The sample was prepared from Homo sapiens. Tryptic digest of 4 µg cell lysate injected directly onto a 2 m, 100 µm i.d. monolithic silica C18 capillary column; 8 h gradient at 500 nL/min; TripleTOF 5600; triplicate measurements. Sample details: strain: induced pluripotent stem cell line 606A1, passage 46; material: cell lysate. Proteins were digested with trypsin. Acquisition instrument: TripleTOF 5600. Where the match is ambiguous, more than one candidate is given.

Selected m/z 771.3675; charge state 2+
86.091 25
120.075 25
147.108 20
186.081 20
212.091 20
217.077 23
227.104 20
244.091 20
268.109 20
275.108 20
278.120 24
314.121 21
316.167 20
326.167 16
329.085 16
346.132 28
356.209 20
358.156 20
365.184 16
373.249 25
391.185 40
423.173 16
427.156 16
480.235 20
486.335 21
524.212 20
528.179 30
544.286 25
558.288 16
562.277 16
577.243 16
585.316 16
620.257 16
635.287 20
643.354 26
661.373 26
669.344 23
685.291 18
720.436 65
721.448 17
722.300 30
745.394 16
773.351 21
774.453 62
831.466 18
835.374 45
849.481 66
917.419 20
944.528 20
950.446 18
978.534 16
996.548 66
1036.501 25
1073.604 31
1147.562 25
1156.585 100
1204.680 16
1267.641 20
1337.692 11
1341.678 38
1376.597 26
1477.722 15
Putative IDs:
1. EAGQC[Carbamidomethyl]FESFLVVR	confident, 99%
Calculated monoisotopic mass: 1540.7344 Da; Mass error: -9.1 ppm; Share of listed intensity explained: 28%; Bond coverage: 7 of 12; Source protein: Helicase MOV-10 (MOV10, Q9HCE1); Position in protein: 12-24; Precursor neutral mass: 1540.720 Da
Fragment assignments:
| m/z | ion |
|---|---|
| 1156.585 | y9 |
| 849.481 | y7 |
| 996.548 | y8 |
| 720.436 | y6 |
| 1341.678 | y11 |
| 528.179 | b5-H2O |
| 373.249 | y3 |
| 486.335 | y4 |
| 831.466 | y7-H2O |
| 978.534 | y8-H2O |